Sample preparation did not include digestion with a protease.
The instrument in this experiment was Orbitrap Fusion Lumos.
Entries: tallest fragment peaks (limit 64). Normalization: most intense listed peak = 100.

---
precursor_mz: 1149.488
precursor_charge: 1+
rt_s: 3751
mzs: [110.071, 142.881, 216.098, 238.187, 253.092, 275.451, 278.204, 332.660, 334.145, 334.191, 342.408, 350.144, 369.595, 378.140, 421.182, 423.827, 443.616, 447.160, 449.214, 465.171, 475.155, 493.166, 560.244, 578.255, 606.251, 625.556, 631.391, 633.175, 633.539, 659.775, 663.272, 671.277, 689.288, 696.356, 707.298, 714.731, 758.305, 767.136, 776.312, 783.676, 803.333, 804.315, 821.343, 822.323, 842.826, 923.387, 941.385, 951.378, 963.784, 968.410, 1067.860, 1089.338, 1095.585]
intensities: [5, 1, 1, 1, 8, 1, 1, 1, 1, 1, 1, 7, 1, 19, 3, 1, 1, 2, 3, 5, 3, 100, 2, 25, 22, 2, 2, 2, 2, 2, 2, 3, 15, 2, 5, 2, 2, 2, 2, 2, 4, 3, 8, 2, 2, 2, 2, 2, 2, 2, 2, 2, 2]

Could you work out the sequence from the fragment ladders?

Precursor m/z = 1149.488, charge = 1+, neutral mass = 1148.481 Da.

b series from the N-terminal end, starting value H+ (1.007):
b(n) 378.140: +377.133 = a stretch of undetermined residues
b(n) 493.166: +115.026 = D
b(n) 606.251: +113.085 = L/I
b(n) 707.298: +101.047 = T
b(n) 821.343: +114.045 = N
b(n) 968.410: +147.067 = F
Interval from the last b ion to the full peptide (MH+ less H2O): 163.07 = Y

So far the sequence reads <gap 377.133>DLTNFY, with masses in place of the unread parts. L is written for L/I.

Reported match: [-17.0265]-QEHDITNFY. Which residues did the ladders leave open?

377.133 = [-17.0265]-QEH (calculated 377.134)
Calculated mass 1148.477 Da; observed 1148.481 Da.

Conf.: very strong
Identified fragments: 110.07 imm H | 216.10 internal-TN | 253.09 internal-HD | 350.14 a3 | 378.14 b3 | 465.17 a4 | 475.16 b4-H2O | 493.17 b4 | 578.26 a5 | 606.25 b5 | 689.29 b6-H2O | 707.30 b6 | 803.33 b7-H2O | 804.32 b7-NH3 | 821.34 b7 | 951.38 b8-NH3 | 968.41 b8